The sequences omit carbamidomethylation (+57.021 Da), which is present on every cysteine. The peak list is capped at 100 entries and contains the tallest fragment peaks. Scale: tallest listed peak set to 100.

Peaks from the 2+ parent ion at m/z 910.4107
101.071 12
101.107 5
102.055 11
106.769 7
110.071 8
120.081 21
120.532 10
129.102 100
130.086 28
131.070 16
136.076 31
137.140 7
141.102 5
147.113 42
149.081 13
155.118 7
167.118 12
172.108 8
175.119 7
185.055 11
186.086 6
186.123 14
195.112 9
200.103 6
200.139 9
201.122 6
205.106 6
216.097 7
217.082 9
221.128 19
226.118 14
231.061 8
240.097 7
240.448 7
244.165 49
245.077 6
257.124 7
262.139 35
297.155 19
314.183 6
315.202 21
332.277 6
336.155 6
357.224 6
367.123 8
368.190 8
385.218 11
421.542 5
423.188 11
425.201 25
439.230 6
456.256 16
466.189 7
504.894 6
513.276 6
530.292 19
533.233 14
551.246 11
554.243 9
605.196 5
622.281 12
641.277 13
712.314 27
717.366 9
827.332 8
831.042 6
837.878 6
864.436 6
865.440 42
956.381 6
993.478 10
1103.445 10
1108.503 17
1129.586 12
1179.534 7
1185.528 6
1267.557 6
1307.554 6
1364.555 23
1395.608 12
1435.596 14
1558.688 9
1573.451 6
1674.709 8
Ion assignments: 147.113 y1 +K; 262.139 y2 +D; 425.201 y3 +Y; 554.243 y4 +E; 641.277 y5 +S; 712.314 y6 +A; 827.332 y7 +D; 956.381 y8 +E; 1103.445 y9 +F; 1307.554 y11 +GF; 1364.555 y12 +G; 1435.596 y13 +A; 186.123 b2 +KG; 314.183 b3 +Q; 385.218 b4 +A; 456.256 b5 +A; 513.276 b6 +G; 717.366 b8 +GF; 864.436 b9 +F; 993.478 b10 +E; 1108.503 b11 +D; 1179.534 b12 +A; 1395.608 b14 +SE; 1558.688 b15 +Y; 129.102 y1-H2O; 130.086 y1-NH3; 297.155 b3-NH3; 368.190 b4-NH3; 439.230 b5-NH3; 101.107 a1; 357.224 a4; 172.108 int(QA-CO); 186.086 int(GQ); 200.103 int(QA); 217.082 int(SE); 245.077 int(ED); 257.124 int(GQA); 101.071 immonium Q; 102.055 immonium E; 120.081 immonium F; 136.076 immonium Y
Proposed peptide: KGQAAGGFFEDASEYDK (confidence 0.99)
PTMs: none
Calculated mass: 1818.8061 Da
Intensity explained: 58%
Bonds covered: 14 of 16
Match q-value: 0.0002
From protein: Probable ATP-dependent RNA helicase DDX27 (Ddx27, Q921N6)
Taxon: Mus musculus
Stretches of unproven order: K1-G2, G7-F8

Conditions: The sample is from Mus musculus. The protein sample was treated with trypsin for digestion. Data were collected with HCD fragmentation on Q Exactive HF.